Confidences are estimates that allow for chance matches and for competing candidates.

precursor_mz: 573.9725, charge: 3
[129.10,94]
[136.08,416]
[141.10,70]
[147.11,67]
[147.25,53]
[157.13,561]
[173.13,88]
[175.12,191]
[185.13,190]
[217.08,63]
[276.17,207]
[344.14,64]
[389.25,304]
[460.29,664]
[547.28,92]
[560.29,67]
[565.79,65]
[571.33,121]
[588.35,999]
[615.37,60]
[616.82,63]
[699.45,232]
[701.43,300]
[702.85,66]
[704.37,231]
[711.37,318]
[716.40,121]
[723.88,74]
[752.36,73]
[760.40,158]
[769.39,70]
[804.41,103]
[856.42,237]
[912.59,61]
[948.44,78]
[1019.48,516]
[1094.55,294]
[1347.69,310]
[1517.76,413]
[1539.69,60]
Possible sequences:
- ALQANKDDYLQALTR (99%)
Elemental formula: C74H122N22O25
Error: +0.3 ppm
Intensity explained: 69%
Cleavages seen: 10 of 14
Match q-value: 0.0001
Protein match: Ribosome biogenesis regulatory protein (LOC113492118, A0A7E5VAD0)
Location: 48-62
Precursor neutral mass: 1718.896 Da
Marked peaks:
- immonium Y, 136.08
- a2, 157.13
- y1, 175.12
- b2, 185.13
- y2, 276.17
- y3, 389.25
- y4, 460.29
- y5-NH3, 571.33
- y5, 588.35
- y6, 701.43
- y12²⁺, 704.37
- b8, 856.42
- b9, 1019.48
- y9, 1094.55
- y13-H2O, 1517.76

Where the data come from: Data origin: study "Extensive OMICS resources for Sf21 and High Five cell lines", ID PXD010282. The study covers Spodoptera frugiperda and Trichoplusia ni. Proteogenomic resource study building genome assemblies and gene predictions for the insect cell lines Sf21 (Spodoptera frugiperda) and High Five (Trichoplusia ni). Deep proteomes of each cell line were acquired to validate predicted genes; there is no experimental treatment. Sample details: strain: High Five; material: cells; extract: tryptic peptides, high pH reversed-phase prefractionated; method: MaxQuant Andromeda peak list, HCD FTMS. The proteins were cleaved with trypsin. Fragment peaks have been charge-reduced to 1+ wherever their charge could be determined.